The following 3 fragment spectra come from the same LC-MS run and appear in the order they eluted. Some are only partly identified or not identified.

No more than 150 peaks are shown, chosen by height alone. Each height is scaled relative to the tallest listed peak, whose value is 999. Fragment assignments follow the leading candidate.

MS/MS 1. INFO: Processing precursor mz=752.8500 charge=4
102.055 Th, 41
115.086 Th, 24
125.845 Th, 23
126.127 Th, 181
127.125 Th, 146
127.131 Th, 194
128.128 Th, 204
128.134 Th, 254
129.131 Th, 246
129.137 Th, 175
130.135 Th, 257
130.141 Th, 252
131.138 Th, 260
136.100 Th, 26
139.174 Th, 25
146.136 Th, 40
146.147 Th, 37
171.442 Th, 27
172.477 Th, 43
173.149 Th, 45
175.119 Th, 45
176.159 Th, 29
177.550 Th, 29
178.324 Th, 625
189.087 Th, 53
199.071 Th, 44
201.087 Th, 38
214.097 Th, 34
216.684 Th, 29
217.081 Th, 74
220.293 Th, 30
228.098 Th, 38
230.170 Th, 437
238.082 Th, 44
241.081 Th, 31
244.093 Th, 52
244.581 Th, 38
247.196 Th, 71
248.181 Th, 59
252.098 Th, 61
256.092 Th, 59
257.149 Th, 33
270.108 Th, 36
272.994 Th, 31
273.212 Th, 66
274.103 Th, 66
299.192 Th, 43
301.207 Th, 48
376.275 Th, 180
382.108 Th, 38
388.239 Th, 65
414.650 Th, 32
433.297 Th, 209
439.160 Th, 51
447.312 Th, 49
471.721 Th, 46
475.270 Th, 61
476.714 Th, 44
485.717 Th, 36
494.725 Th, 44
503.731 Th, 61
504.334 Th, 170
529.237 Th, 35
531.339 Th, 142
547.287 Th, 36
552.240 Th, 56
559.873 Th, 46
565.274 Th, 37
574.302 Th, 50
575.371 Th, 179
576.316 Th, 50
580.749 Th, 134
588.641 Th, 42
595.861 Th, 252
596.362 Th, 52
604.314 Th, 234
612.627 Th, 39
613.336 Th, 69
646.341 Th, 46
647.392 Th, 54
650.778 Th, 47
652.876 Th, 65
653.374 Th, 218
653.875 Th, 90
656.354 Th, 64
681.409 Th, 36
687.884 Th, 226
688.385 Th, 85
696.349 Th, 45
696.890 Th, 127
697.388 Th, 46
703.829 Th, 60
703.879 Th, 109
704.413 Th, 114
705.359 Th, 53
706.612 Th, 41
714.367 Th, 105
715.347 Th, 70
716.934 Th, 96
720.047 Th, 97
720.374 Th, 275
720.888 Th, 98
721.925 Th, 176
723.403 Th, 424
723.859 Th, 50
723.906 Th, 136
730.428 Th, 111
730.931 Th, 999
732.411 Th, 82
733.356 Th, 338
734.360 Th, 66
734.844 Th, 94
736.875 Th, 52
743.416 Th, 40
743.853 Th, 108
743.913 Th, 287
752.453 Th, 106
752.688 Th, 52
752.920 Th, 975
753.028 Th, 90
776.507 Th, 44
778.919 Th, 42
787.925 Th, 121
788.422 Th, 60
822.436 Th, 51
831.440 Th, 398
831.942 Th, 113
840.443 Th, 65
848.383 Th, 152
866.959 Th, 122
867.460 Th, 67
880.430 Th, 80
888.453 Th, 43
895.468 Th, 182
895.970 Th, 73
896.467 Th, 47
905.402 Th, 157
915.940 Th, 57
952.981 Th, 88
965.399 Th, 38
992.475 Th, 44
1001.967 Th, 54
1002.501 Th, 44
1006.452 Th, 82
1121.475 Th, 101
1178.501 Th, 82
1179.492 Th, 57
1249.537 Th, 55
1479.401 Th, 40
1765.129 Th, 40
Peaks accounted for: 376.275 [y1], 433.297 [y2], 504.334 [y3], 575.371 [y4], 704.413 [y5], 531.339 [y6^2+], 595.861 [y7^2+], 653.374 [y8^2+], 696.890 [y9^2+], 732.411 [y10^2+], 880.430 [y12^2+], 915.940 [y13^2+], 1001.967 [y15^2+], 301.207 [b1], 388.239 [b2], 475.270 [b3], 604.314 [b4], 733.356 [b5], 848.383 [b6], 905.402 [b7], 1006.452 [b8], 1121.475 [b9], 1178.501 [b10], 1249.537 [b11], 687.884 [y9-H2O^2+], 723.403 [y10-H2O^2+], 787.925 [y11-H2O^2+], 831.440 [y12-H3PO4^2+], 866.959 [y13-H3PO4^2+], 895.468 [y14-H3PO4^2+], 952.981 [y15-H3PO4^2+], 715.347 [b5-H2O], 273.212 [a1], 576.316 [a4], 705.359 [a5], 189.087 [int. SE-CO], 199.071 [int. SE-H2O], 201.087 [int. EA], 217.081 [int. SE], 244.093 [int. N(deam)GA], 256.092 [int. DGT-H2O], 274.103 [int. DGT], 102.055 [E immonium], 230.170 [cleaved tag], 126.127 [reporter ion], 127.125 [reporter ion], 127.131 [reporter ion], 128.128 [reporter ion], 128.134 [reporter ion], 129.131 [reporter ion], 129.137 [reporter ion], 130.135 [reporter ion], 130.141 [reporter ion], 131.138 [reporter ion], 596.362 [y7^2+ isotope], 653.875 [y8^2+ isotope], 688.385 [y9-H2O^2+ isotope], 697.388 [y9^2+ isotope], 723.906 [y10-H2O^2+ isotope], 734.360 [b5 isotope], 788.422 [y11-H2O^2+ isotope], 831.942 [y12-H3PO4^2+ isotope], 867.460 [y13-H3PO4^2+ isotope], 895.970 [y14-H3PO4^2+ isotope], 896.467 [y14-H3PO4^2+ 2nd isotope]
Peptide candidates:
1. (tmt)-ASSEEDGTN(deam)GAS(ph)EASDEK(tmt)EAAGK(tmt) (high, 90%)
PTMs: a TMT 6/10/11-plex tag on the N-terminus, deamidation on N9, phosphorylation on S12, a TMT 6/10/11-plex tag on K18 and a TMT 6/10/11-plex tag on K23; Elemental formula: C110[13C]12H198N28[15N]3O54P; Order not fixed by the main ion series: S12-E13

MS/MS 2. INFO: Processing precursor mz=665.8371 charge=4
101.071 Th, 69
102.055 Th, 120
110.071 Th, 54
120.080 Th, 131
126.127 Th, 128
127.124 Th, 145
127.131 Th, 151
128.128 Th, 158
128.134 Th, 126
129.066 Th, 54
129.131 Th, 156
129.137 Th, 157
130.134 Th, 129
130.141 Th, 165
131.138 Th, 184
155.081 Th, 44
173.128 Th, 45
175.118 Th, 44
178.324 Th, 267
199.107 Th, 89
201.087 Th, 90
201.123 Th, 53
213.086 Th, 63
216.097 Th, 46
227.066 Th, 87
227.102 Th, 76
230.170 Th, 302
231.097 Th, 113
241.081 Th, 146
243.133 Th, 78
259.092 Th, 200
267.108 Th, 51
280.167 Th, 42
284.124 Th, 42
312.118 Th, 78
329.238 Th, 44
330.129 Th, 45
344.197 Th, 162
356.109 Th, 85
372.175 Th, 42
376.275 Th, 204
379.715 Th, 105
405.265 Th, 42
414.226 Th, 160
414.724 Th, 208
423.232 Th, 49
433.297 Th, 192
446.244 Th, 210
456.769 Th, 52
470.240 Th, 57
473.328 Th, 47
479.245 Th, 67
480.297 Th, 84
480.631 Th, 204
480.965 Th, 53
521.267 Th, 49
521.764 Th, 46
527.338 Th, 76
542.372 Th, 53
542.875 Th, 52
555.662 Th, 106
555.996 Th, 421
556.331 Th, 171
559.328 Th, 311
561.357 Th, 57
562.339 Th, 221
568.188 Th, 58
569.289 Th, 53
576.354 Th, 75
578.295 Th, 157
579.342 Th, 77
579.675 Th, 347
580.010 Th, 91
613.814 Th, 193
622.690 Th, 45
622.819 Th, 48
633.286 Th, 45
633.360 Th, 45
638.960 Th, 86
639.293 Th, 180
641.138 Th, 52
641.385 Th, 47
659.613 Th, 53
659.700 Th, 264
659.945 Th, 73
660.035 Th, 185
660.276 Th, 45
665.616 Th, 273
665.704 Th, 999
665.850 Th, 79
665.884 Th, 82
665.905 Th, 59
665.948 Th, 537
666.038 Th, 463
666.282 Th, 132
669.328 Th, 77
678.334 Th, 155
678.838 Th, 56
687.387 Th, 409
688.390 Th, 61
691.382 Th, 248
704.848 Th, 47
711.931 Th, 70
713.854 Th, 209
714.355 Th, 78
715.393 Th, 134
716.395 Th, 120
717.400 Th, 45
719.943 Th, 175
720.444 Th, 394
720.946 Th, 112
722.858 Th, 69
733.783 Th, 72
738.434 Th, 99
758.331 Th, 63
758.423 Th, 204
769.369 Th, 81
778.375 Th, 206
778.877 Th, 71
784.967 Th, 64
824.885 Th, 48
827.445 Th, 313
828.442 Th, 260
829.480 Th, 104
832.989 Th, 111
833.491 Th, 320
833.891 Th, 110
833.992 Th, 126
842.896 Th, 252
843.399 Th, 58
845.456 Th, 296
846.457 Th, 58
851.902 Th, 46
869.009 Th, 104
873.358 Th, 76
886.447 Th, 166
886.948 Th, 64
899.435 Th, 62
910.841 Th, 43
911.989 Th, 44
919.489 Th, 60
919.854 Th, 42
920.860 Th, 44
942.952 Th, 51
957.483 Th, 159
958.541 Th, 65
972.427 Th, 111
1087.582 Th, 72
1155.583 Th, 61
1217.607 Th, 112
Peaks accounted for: none made
Peptide candidates: no reliable match

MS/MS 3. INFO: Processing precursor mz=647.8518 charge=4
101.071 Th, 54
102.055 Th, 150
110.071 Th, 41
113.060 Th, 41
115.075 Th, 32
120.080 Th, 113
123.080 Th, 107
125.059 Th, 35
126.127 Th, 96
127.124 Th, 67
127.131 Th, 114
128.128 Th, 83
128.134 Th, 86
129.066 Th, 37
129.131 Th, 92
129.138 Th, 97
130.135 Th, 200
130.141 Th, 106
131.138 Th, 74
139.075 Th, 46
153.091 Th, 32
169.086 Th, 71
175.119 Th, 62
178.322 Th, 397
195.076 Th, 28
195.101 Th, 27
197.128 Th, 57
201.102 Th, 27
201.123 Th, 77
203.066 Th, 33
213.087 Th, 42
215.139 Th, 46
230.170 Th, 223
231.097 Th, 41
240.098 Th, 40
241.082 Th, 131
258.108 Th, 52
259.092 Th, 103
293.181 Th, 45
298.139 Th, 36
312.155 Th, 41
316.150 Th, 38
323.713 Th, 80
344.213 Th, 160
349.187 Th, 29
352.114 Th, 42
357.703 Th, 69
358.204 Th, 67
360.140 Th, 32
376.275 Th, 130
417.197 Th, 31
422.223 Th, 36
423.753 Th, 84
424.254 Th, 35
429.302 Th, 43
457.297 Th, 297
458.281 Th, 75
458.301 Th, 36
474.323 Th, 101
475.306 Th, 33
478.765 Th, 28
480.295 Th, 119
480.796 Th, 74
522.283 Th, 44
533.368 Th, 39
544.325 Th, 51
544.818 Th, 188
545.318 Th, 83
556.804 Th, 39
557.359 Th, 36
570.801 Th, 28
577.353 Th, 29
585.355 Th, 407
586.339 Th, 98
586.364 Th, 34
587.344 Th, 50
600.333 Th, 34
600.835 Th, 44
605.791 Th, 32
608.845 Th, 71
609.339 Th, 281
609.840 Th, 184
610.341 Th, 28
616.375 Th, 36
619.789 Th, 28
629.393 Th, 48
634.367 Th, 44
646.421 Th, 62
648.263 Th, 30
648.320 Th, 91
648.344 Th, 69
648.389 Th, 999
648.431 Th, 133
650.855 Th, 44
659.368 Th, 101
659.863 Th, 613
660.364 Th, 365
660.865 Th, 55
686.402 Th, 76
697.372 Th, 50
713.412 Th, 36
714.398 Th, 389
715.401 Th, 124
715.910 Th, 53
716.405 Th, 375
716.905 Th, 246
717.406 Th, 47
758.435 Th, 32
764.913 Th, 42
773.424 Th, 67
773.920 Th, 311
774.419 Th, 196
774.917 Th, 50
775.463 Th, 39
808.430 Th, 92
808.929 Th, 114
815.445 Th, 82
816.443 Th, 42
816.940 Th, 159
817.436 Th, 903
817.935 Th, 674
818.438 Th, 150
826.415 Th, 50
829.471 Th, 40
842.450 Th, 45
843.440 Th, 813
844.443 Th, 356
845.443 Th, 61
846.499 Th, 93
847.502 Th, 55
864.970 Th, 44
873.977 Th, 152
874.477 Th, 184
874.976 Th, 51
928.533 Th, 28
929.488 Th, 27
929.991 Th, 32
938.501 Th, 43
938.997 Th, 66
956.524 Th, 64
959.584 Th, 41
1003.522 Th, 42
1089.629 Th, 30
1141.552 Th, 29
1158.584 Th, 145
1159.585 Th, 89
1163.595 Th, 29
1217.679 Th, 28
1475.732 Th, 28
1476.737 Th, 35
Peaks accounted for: 175.119 [y1], 323.713 [y4^2+], 775.463 [y5], 846.499 [y6], 423.753 [y6^2+], 959.584 [y7], 480.295 [y7^2+], 544.325 [y8^2+], 608.845 [y9^2+], 659.368 [y10^2+], 773.424 [y12^2+], 816.940 [y13^2+], 344.213 [b1], 457.297 [b2], 585.355 [b3], 714.398 [b4], 843.440 [b5], 956.524 [b6], 1158.584 [b8], 629.393 [y4-NH3], 758.435 [y5-NH3], 829.471 [y6-NH3], 600.333 [y9-NH3^2+], 650.855 [y10-NH3^2+], 764.913 [y12-NH3^2+], 808.430 [y13-NH3^2+], 864.970 [y14-NH3^2+], 929.488 [y15-NH3^2+], 697.372 [b4-NH3], 826.415 [b5-NH3], 1141.552 [b8-NH3], 429.302 [a2], 557.359 [a3], 686.402 [a4], 815.445 [a5], 928.533 [a6], 240.098 [int. AEG-H2O], 258.108 [int. AEG], 298.139 [int. ISD-H2O], 316.150 [int. ISD], 417.197 [int. SDLT], 101.071 [Q immonium], 102.055 [E immonium], 230.170 [cleaved tag], 126.127 [reporter ion], 127.124 [reporter ion], 127.131 [reporter ion], 128.128 [reporter ion], 128.134 [reporter ion], 129.131 [reporter ion], 129.138 [reporter ion], 130.135 [reporter ion], 130.141 [reporter ion], 131.138 [reporter ion], 424.254 [y6^2+ isotope], 458.301 [b2 isotope], 480.796 [y7^2+ isotope], 586.364 [b3 isotope], 600.835 [y9-NH3^2+ isotope], 715.401 [b4 isotope], 808.929 [y13-NH3^2+ isotope], 816.443 [a5 isotope], 844.443 [b5 isotope], 845.443 [b5 2nd isotope], 847.502 [y6 isotope], 929.991 [y15-NH3^2+ isotope], 1159.585 [b8 isotope]
Peptide candidates:
1. (tmt)-NLQQ(deam)EISDLTEQIAEGGK(tmt)R (high, 95%)
PTMs: a TMT 6/10/11-plex tag on the N-terminus, deamidation on Q4 and a TMT 6/10/11-plex tag on K18; Elemental formula: C104[13C]8H188N28[15N]2O39; Order not fixed by the main ion series: G16-K18

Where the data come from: Species of origin: Mus musculus. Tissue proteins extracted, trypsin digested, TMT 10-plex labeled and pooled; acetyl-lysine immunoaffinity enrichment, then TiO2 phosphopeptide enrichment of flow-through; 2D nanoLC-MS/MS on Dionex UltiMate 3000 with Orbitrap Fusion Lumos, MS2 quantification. Conditions of this sample: strain: C57BL/6J; material: quadriceps muscle; extract: TiO2 phosphopeptide enrichment (acetyl-lysine flow-through); sex: female; mixed groups: young, aged, aged + Corylin, pooled reference. Proteins were subjected to digestion with trypsin. The mass spectrometer used for acquisition was Orbitrap Fusion Lumos.